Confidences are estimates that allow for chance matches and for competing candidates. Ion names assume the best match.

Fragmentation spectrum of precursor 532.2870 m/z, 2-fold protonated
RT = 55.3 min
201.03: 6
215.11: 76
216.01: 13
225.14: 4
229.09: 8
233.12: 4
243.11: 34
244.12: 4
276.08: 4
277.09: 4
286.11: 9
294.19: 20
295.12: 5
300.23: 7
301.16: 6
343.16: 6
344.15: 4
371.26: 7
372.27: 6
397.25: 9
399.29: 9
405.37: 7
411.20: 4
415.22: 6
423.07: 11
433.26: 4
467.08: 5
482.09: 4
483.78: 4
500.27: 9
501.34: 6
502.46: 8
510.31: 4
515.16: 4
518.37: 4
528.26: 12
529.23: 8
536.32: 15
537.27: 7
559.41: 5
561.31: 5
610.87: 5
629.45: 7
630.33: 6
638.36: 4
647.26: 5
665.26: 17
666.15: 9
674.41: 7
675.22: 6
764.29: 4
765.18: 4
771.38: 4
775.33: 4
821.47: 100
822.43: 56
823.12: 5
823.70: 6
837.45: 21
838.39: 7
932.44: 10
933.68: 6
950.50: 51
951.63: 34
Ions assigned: y2 (294.19); y3 (423.07); y4 (536.32); y5 (665.26); y7 (821.47); y7^2+ (411.20); y8 (950.50); b2 (243.11); b3 (300.23); b4 (399.29); b5 (528.26); y4-H2O (518.37); y5-H2O (647.26); y8-H2O (932.44); b2-H2O (225.14); b5-H2O (510.31); a2 (215.11); a4 (371.26); a5 (500.27); y5 isotope (666.15); y7 isotope (822.43); y8 isotope (951.63)
Leading candidate: IEGVELEFK
ID confidence: 0.99
Modifications: none
Chemical formula: C49H78N10O16
Monoisotopic mass: 1062.5597 Da
Precursor error: -0.3 ppm
Share of listed intensity explained: 66%
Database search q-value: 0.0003
Stretches of unproven order: F8-K9

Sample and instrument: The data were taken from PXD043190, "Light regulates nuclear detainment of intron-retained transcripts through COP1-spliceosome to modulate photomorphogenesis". Origin (species): Arabidopsis thaliana. Sample details: genotype: DCS5 overexpression (YFP tag); treatment: immunoprecipitation bait DCS5 (YFP tag). Enzymatic digestion was performed using trypsin. Instrument: Orbitrap Fusion (fragmentation by HCD). Fragment tolerance: 0.5 m/z.